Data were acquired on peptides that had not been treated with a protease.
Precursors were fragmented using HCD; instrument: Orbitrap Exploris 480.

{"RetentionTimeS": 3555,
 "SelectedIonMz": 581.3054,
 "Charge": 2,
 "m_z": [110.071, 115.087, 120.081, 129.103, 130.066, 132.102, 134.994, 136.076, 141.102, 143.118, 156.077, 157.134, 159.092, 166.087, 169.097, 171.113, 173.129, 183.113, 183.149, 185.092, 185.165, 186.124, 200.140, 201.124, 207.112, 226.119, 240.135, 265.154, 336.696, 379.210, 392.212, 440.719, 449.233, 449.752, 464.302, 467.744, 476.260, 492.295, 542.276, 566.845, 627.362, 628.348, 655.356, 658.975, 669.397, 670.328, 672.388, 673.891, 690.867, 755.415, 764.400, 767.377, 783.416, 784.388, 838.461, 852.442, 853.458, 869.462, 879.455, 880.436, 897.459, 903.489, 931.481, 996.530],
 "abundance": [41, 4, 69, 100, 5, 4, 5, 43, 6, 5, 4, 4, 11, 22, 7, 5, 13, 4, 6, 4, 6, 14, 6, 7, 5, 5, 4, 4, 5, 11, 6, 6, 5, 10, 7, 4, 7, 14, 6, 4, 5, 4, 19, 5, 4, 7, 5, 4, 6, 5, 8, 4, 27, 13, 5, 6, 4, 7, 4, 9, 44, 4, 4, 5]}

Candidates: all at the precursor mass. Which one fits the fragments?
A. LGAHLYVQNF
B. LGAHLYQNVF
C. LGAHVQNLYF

B; LGAHLYQNVF.

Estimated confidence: 99%
Fragment ions: immonium H 110.071, immonium F 120.081, immonium Y 136.076, a2 143.118, y1 166.087, b2 171.113, y2 265.154, b4 379.210, b7 2+ 392.212, b8-NH3 2+ 440.719, b8 2+ 449.233, a5 464.302, b5 492.295, internal HLYQ 542.276, a6 627.362, b6 655.356, b7 783.416, a8 869.462, b8-H2O 879.455, b8-NH3 880.436, b8 897.459, b9 996.530